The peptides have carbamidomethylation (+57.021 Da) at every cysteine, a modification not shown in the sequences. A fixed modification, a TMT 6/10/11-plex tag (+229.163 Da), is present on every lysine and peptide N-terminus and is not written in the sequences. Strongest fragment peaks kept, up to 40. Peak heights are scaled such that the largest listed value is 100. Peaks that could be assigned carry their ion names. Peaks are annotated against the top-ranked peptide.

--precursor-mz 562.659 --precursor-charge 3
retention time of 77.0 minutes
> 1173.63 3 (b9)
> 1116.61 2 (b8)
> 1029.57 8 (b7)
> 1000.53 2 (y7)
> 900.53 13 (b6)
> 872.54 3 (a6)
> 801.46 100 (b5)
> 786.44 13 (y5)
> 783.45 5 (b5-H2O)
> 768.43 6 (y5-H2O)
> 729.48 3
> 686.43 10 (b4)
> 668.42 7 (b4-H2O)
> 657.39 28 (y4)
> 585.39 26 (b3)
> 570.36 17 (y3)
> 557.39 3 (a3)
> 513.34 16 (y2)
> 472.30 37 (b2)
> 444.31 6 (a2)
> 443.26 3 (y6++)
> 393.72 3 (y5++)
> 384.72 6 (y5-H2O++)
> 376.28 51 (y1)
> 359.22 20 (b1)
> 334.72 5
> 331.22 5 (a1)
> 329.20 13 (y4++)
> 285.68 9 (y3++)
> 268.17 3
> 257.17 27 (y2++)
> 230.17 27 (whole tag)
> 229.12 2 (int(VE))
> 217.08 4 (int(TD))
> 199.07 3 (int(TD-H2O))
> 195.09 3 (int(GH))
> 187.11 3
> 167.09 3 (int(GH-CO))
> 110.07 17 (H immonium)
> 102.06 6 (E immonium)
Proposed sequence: EILTDVESGHK
Match probability: 0.99
Matched intensity: 97%
Observed mass: 1684.955 Da
Residues whose order the peaks leave open: none

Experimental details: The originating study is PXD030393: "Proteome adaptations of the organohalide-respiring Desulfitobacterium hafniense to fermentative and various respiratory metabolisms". Organism: Desulfitobacterium hafniense DCB-2. Sample conditions: strain: DCB-2; material: cells; extract: OFF-Gel peptide fraction; fraction: 02. The proteins were cleaved with trypsin. These are HCD spectra acquired on Orbitrap Fusion Lumos.